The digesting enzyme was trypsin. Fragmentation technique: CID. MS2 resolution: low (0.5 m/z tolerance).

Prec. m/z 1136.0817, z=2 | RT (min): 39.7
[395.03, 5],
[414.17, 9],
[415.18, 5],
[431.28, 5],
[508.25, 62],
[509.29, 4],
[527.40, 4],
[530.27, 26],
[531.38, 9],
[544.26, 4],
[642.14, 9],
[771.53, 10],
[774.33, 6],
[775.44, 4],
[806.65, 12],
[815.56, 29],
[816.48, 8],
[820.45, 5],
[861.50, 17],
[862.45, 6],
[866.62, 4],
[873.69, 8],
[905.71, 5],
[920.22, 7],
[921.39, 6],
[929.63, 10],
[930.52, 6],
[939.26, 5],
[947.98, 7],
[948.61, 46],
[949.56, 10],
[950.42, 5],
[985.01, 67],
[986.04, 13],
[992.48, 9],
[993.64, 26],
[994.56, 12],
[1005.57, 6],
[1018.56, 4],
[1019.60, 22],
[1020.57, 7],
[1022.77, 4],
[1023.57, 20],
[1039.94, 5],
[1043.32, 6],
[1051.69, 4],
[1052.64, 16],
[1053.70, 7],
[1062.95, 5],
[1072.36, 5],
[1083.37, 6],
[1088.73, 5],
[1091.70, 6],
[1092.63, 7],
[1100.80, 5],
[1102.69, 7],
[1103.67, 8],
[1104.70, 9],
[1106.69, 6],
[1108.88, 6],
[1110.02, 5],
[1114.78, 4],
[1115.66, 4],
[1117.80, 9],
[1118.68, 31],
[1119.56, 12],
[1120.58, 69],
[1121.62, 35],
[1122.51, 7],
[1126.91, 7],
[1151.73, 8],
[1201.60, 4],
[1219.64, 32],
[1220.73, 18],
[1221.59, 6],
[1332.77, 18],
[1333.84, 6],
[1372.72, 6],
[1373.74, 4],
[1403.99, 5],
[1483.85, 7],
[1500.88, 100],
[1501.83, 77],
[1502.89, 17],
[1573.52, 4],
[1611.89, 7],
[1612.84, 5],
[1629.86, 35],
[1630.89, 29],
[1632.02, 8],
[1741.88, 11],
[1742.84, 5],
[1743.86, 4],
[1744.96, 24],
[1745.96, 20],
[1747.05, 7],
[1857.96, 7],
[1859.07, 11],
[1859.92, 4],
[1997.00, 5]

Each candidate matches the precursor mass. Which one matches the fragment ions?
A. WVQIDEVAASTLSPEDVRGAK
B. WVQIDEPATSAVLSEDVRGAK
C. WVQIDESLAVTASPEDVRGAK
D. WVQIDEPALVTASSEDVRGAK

Candidate D. Matching b and y ions: 18 for A, 22 for B, 18 for C and 28 for D.

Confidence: secure
Marked peaks: 431.28 -> y4, 530.27 -> y5, 774.33 -> y7, 861.50 -> y8, 948.61 -> y9, 1019.60 -> y10, 1120.58 -> y11, 1219.64 -> y12, 1332.77 -> y13, 1500.88 -> y15, 1629.86 -> y16, 815.56 -> y16++, 1744.96 -> y17, 1857.96 -> y18, 929.63 -> y18++, 993.64 -> y19++, 414.17 -> b3, 527.40 -> b4, 771.53 -> b6, 1052.64 -> b9, 1151.73 -> b10, 1741.88 -> b16, 1997.00 -> b18, 1102.69 -> y11-H2O, 1103.67 -> y11-NH3, 1201.60 -> y12-H2O, 1483.85 -> y15-NH3, 1611.89 -> y16-H2O, 806.65 -> y16-H2O++, 531.38 -> y5 13C, 862.45 -> y8 13C, 949.56 -> y9 13C, 1020.57 -> y10 13C, 1053.70 -> b9 13C, 1121.62 -> y11 13C, 1220.73 -> y12 13C, 1333.84 -> y13 13C, 1501.83 -> y15 13C, 1630.89 -> y16 13C, 1742.84 -> b16 13C, 1745.96 -> y17 13C